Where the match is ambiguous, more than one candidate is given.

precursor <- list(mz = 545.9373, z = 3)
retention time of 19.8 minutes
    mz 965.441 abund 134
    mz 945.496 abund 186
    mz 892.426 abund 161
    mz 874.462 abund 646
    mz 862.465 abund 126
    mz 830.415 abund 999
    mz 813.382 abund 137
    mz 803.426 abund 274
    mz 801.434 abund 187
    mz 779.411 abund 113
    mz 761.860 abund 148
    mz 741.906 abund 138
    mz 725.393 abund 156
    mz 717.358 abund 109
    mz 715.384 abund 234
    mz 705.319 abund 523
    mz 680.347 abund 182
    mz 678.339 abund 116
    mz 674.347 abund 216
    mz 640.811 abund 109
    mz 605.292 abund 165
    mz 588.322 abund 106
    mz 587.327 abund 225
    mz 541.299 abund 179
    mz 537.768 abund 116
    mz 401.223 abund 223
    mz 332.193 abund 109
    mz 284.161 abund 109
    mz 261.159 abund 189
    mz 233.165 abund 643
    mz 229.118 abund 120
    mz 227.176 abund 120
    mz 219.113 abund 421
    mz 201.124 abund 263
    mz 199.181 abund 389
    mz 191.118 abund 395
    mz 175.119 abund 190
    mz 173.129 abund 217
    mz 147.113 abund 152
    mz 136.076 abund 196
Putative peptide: LLSDLESSKEEEEK (prob. 0.90)
Modifications: none; Elemental formula: C68H114N16O30; Matched intensity: 16%; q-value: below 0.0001; Observed mass: 1634.790 Da; Residues whose order the peaks leave open: S3-E6, S7-E13
Annotated peaks:
ion	m/z
y12(2+)	705.319
a2	199.181
y1	147.113
y13(2+)	761.860
y8	965.441
b2	227.176
Probable co-eluting peptide: FAAGTEAIANK/2 at m/z 546.79, with b2 219.113, y3 332.193, y8 803.426, y9 874.462, y10 945.496

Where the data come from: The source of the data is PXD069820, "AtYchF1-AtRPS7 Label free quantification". Organism: Arabidopsis thaliana. Experimental condition: material: whole seedlings; time: 11 days old. Proteins were subjected to digestion with trypsin. Fragmentation was carried out by HCD, with Orbitrap Fusion Lumos as the instrument.